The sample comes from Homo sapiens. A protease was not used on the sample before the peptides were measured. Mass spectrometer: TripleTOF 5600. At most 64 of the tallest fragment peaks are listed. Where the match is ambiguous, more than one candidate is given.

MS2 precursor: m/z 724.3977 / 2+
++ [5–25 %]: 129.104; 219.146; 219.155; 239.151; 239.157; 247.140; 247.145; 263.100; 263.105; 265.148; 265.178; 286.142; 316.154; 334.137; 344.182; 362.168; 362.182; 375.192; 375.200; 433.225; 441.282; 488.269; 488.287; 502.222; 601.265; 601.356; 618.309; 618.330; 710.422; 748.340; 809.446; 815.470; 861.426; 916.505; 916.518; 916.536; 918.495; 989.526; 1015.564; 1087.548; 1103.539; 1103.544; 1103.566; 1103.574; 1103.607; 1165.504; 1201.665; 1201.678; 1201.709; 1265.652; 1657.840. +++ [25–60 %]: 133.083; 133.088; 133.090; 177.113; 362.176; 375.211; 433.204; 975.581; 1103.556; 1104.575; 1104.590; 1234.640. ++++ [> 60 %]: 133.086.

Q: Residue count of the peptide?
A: It contains 13 residues.

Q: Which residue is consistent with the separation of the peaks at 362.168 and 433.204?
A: The observed gap, 71.036, agrees with the residue mass of alanine (A), 71.037.

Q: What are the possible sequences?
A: VFDAVTDVIIKNN
Conf.: confident

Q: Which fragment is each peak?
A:
- 219.146: a2
- 247.145: b2
- 362.168: b3
- 375.200: y3
- 433.204: b4
- 488.287: y4
- 601.356: y5
- 748.340: b7
- 815.470: y7
- 916.505: y8
- 1015.564: y9
- 1201.665: y11
- 1201.678: b11

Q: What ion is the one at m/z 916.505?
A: The peak at m/z 916.505 is y8: the last 8 residues (TDVIIKNN), charge 1+.